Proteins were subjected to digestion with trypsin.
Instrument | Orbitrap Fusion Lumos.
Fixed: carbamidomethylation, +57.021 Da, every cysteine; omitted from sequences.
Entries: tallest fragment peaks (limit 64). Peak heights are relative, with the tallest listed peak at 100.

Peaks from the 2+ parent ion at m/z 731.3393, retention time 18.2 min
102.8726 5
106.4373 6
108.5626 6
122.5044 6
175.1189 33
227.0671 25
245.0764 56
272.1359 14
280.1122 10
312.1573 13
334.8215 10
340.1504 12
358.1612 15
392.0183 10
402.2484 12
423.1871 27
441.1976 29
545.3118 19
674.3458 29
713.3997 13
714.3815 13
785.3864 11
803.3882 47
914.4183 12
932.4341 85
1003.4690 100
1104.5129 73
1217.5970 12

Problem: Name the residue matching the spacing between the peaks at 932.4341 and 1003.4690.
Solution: A difference of 71.0349 is observed; it matches alanine (A), residue mass 71.0371.

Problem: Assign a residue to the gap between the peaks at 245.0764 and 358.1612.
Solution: The gap comes to 113.0848. The residue that fits is leucine or isoleucine (L/I), residue mass 113.0841.

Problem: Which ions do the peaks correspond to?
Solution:
175.1189 y1 +R
674.3458 y5
803.3882 y6 +E
932.4341 y7 +E
1003.4690 y8 +A
1104.5129 y9 +T
1217.5970 y10 +L
245.0764 b2 +ED
358.1612 b3 +L
914.4183 y7-H2O
227.0671 b2-H2O
340.1504 b3-H2O
441.1976 b4-H2O

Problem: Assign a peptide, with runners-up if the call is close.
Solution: EDLTAEEEEQLR, 99%

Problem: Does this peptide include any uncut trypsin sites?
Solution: None were missed.

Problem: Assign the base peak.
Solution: m/z 1003.4690 is identified as y8, representing the last 8 residues (AEEEEQLR), charge 1+.

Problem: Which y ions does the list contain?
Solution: y1, y5, y6, y7, y8, y9 and y10.

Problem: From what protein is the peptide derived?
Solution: Bromodomain adjacent to zinc finger domain protein 1A (baz1a.L, A0A1L8FAQ0), residues 759 to 770 (not unique: other genes encoding it, 1).